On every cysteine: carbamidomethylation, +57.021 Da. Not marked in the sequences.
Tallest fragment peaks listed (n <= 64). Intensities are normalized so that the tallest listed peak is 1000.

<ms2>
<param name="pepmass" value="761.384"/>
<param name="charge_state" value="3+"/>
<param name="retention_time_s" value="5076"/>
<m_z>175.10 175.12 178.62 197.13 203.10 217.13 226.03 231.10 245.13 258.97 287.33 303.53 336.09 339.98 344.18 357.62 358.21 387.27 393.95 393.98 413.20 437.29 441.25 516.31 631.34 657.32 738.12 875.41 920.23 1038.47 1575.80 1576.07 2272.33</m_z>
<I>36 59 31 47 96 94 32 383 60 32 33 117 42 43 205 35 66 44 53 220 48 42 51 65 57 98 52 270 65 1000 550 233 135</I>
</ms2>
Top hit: TELIPFLTDTIYDEDEVLR (probable, 90%)
Modifications: none; Molecular formula: C103H160N22O36; Calculated mass: 2281.1366 Da; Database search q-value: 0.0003
Interpreted peaks: 175.12 y1; 203.10 a2; 217.13 int(PF-CO); 231.10 b2; 245.13 int(PF); 344.18 b3; 358.21 int(IPF); 387.27 y3; 516.31 y4; 631.34 y5; 875.41 y7; 1038.47 y8

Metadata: The analysed material came from Schistosoma mansoni. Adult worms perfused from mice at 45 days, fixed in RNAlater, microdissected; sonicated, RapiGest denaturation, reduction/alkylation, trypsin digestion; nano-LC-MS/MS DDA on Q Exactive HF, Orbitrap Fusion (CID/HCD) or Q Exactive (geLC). Proteolysis was carried out with trypsin.